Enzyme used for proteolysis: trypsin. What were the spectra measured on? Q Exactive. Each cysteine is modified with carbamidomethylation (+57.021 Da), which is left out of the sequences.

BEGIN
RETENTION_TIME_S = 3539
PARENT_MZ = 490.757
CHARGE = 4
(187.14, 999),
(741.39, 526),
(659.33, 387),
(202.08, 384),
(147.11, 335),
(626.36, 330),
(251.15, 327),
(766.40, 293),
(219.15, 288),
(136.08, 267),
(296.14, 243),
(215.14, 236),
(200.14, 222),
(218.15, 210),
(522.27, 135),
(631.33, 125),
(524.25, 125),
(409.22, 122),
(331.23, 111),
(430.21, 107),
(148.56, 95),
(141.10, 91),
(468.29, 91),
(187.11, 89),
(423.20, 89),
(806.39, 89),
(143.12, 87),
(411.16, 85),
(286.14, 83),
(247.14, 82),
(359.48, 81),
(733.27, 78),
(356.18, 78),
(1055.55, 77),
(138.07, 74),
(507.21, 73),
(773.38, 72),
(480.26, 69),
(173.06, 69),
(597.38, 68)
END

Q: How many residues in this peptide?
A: Number of residues: 18.

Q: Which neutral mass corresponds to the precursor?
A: 1958.999 Da, calculated as (m/z − 1.00728) × 4.

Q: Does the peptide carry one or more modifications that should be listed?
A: Nope.

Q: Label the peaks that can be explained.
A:
147.11  y1
218.15  y2
331.23  y3
468.29  y4
626.36  y6
741.39  y7
1055.55  y10
480.26  y13^3+
173.06  b2
286.14  b3
423.20  b4
522.27  b5
659.33  b6
806.39  b7
200.14  y2-H2O
631.33  a6
296.14  int. GTH
409.22  int. GTHL
411.16  int. DGTH

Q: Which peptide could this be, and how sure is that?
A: DGLHVHFVSNIDGTHLAK (confidence 0.99)

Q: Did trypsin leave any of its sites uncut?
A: Zero.

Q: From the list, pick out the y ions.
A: y1, y2, y3, y4, y6, y7, y10 and y13.

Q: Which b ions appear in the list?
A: b2, b3, b4, b5, b6 and b7.